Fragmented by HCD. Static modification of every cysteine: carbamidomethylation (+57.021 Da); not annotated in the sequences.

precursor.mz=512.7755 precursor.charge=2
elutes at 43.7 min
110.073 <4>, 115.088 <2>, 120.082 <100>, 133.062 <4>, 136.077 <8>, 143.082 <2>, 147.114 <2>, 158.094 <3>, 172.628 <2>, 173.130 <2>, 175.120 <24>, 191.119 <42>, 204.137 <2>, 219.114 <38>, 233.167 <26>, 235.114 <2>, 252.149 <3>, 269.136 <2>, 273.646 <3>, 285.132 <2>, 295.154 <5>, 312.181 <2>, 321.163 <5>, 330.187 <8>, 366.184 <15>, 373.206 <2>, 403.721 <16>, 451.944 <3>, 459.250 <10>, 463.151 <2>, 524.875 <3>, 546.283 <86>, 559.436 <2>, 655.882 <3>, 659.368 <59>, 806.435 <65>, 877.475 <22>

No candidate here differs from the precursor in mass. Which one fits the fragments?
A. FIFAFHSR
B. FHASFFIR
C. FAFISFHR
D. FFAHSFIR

C, peptide FAFISFHR. Tally of matched b and y ions: 4 for A, 3 for B, 12 for C and 5 for D.

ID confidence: very high, 99%
Fragment assignments: 120.082 Imm-F; 546.283 y4; 806.435 y6; 659.368 y5; 191.119 a2; 219.114 b2; 175.120 y1; 877.475 y7; 403.721 y6 2+; 366.184 b3; 459.250 y3; 330.187 y5 2+; 295.154 y2-NH3; 110.073 Imm-H; 273.646 y4 2+; 158.094 y1-NH3; 312.181 y2